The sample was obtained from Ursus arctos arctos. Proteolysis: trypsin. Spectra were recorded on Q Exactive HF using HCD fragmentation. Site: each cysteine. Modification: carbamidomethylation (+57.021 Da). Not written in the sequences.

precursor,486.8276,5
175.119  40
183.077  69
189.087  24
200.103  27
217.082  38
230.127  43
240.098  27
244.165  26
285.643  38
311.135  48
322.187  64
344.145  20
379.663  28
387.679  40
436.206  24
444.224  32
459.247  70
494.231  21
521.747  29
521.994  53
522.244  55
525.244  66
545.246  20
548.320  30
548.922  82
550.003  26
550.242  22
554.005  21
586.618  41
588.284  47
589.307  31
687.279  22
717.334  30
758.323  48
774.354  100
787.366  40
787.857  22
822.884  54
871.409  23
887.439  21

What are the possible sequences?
{"EAQQSEIAHRYN(deam)DLGEEHFR": "85%", "EAQQSEIAHR(cit)YNDLGEEHFR": "5%"}
The site of the modification is ambiguous.

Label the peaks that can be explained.
175.119 y1; 183.077 b2-H2O; 189.087 internal SE-CO; 200.103 internal AQ; 217.082 internal SE; 230.127 y3²⁺; 285.643 y4-H2O²⁺; 311.135 b3-H2O; 322.187 y2; 344.145 internal N(deam)DL; 387.679 y6²⁺; 444.224 y7²⁺; 459.247 y3; 525.244 y12³⁺; 548.922 y13³⁺; 550.242 y9-H2O²⁺; 586.618 y14³⁺; 588.284 y4; 717.334 y5; 774.354 y6; 787.366 y12²⁺; 822.884 y13²⁺; 887.439 y7

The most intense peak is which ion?
The peak at m/z 774.354 belongs to y6, i.e. the last 6 residues (GEEHFR), charge 1+.

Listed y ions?
y1, y2, y3, y4, y5, y6, y7, y12, y13 and y14.

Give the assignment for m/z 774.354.
Identity of m/z 774.354: y6 - the last 6 residues (GEEHFR), charge 1+.